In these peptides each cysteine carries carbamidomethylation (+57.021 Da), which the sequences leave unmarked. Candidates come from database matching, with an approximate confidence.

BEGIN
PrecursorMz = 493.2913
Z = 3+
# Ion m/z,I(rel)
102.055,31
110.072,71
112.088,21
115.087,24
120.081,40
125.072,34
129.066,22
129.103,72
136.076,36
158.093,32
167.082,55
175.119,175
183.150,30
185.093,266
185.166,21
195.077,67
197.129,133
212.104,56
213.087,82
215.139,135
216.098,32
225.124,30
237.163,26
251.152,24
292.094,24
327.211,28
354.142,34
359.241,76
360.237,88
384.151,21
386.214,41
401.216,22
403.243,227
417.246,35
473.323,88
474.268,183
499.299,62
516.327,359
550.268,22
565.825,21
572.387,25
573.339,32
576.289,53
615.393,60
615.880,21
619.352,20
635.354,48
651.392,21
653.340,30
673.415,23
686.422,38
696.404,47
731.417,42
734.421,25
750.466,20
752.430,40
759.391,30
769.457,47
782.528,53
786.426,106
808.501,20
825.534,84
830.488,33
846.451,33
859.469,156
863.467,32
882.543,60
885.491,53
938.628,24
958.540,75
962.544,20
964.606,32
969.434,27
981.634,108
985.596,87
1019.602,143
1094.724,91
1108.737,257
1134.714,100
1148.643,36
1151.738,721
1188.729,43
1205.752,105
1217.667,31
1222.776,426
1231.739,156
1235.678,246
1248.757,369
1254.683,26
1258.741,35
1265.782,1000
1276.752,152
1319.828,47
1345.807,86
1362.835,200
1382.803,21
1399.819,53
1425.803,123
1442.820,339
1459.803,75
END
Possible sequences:
- DPNGIRPLVLGK[+43.0058]R - favoured, 75%
Observed mass: 1476.852 Da
Peak labels:
- 112.088: imm R-17
- 158.093: y1-17
- 175.119: y1
- 185.093: a2
- 195.077: b2-18
- 212.104: int. PN
- 213.087: b2
- 384.151: b4
- 386.214: y3-17
- 403.243: y3
- 499.299: y4-17
- 516.327: y4
- 615.393: y5
- 653.340: b6
- 673.415: y12-17^2+
- 808.501: y7-17
- 825.534: y7
- 846.451: b8-17
- 863.467: b8
- 962.544: b9
- 964.606: y8-17
- 981.634: y8
- 1094.724: y9
- 1134.714: y10-17
- 1151.738: y10
- 1248.757: y11-17
- 1265.782: y11
- 1345.807: y12-17
- 1362.835: y12

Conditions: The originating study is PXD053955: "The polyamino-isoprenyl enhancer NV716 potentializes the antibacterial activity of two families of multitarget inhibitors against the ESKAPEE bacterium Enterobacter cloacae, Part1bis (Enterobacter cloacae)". Taxonomy: Enterobacter cloacae. The sample: strain: ATCC 23355; material: cell lysate; extract: streptavidin enrichment of click-labelled proteins. Proteins were cut into peptides with trypsin. The mass spectrometer used for acquisition was Q Exactive Plus. These are deconvoluted peaks, so an ion of higher charge, the precursor included, can appear at its 1+ m/z.